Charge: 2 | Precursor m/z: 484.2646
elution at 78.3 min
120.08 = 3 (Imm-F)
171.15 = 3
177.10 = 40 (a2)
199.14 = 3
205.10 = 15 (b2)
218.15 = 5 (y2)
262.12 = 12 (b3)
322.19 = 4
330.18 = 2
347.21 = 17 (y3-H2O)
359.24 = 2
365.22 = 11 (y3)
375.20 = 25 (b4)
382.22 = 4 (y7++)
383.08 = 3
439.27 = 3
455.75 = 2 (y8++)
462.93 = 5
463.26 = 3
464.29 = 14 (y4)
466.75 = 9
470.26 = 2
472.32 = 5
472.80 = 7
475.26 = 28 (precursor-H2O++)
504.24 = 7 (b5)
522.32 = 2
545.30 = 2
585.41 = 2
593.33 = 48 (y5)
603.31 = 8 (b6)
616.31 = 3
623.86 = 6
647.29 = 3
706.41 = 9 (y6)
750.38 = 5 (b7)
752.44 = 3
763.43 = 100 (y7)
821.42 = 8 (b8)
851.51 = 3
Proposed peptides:
- GFGLEVFAK - 99%
Calculated monoisotopic mass: 966.5175 Da | Explained intensity: 83% | Bond coverage: 8 of 8 | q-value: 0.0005 | Precursor neutral mass: 966.515 Da | Order taken from the database: none

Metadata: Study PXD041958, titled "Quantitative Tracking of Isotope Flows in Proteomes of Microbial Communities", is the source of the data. Sample details: organism: acid mine drainage microbial community; material: biofilm; time: time point 0; setting: laboratory bioreactor, 40 °C, aerobic. Cleaved with trypsin. How were the spectra acquired? On LTQ Orbitrap Velos, using CID.